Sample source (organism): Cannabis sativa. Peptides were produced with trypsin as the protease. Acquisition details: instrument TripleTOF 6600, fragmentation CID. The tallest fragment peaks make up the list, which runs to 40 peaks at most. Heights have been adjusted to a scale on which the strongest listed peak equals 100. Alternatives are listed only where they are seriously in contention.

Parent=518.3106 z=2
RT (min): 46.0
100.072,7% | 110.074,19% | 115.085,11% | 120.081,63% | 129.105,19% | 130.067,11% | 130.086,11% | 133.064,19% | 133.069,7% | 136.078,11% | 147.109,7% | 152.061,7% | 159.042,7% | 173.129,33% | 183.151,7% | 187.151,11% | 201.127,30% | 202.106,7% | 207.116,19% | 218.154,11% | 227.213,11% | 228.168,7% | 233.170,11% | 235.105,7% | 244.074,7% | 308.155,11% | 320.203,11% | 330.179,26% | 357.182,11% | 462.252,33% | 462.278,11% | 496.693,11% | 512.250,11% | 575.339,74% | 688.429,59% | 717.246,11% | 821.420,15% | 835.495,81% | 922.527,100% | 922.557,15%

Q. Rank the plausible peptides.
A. ISFLLSEVK
Reliability: 99%

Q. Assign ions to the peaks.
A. 462.252 [y4], 575.339 [y5], 688.429 [y6], 835.495 [y7], 922.527 [y8], 201.127 [b2], 130.086 [y1-NH3], 330.179 [b3-H2O], 173.129 [a2], 320.203 [a3], 120.081 [immonium F]

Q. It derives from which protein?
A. Protein kinase domain-containing protein (A0A803QE82), residues 39 to 47 (not unique: other genes encoding it, 1).